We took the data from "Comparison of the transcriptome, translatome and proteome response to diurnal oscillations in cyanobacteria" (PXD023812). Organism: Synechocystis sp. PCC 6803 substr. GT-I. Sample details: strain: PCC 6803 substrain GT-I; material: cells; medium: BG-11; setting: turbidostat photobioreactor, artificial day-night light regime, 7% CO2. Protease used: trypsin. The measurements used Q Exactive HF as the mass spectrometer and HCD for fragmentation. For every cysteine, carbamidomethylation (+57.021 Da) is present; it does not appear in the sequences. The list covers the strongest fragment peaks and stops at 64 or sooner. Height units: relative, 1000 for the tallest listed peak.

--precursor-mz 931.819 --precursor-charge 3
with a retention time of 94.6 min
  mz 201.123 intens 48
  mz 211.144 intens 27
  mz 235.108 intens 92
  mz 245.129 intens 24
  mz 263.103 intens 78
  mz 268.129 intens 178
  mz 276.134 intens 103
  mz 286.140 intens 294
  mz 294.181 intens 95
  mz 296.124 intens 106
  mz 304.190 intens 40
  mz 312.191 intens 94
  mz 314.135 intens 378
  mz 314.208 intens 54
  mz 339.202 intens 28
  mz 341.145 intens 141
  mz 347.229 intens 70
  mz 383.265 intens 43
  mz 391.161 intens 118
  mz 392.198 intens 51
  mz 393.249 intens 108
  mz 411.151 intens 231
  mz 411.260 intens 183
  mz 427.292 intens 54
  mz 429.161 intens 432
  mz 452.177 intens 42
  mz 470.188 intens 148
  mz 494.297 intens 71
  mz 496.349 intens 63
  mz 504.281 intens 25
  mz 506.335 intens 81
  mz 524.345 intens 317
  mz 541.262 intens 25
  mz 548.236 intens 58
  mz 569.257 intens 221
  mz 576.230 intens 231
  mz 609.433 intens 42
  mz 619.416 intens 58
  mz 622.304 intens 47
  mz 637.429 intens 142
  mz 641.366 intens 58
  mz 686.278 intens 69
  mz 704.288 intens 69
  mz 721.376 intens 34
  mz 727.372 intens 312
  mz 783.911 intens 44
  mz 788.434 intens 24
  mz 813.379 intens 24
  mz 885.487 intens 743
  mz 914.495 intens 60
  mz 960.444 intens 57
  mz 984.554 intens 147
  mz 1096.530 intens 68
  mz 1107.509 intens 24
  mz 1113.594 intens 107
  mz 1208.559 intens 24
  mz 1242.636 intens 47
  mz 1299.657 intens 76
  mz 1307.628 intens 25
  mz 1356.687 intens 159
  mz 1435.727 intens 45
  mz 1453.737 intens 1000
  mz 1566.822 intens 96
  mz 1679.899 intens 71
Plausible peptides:
#1 [+27.9949]-DGIDFQPITVLLPGGEEVPFFFTVK [85%]
#2 other [15%]
Modified residues: formylation on the N-terminus; Molecular formula: C134H197N27O38; Share of listed intensity explained: 88%; Cleavages seen: 17 of 24; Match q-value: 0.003; Protein match: Photosystem II extrinsic protein O (psbO, P10549); Position in protein: 128-152; Order taken from the database: D1-I3, P7-V10, T23-K25
Peaks accounted for: y3 (347.229), y4 (494.297), y5 (641.366), y6 (788.434), y7 (885.487), y8 (984.554), y9 (1113.594), y10 (1242.636), y11 (1299.657), y12 (1356.687), y13 (1453.737), y13++ (727.372), y14 (1566.822), y14++ (783.911), y15 (1679.899), b3 (314.135), b4 (429.161), b5 (576.230), b6 (704.288), y13-H2O (1435.727), b3-H2O (296.124), b4-H2O (411.151), b6-H2O (686.278), b10-H2O (1096.530), a3 (286.140), a5 (548.236), int. TV (201.123), int. PI (211.144), int. DF-CO (235.108), int. PF (245.129), int. DF (263.103), int. FQ (276.134), int. PIT-H2O (294.181), int. PIT (312.191), int. ITV (314.208), int. QPI (339.202), int. PGGE (341.145), int. DFQ (391.161), int. PFF (392.198), int. PITV (411.260), int. ITVL (427.292), int. PGGEE (470.188), int. PITVL (524.345), int. PGGEEV (569.257), int. PITVLL (637.429)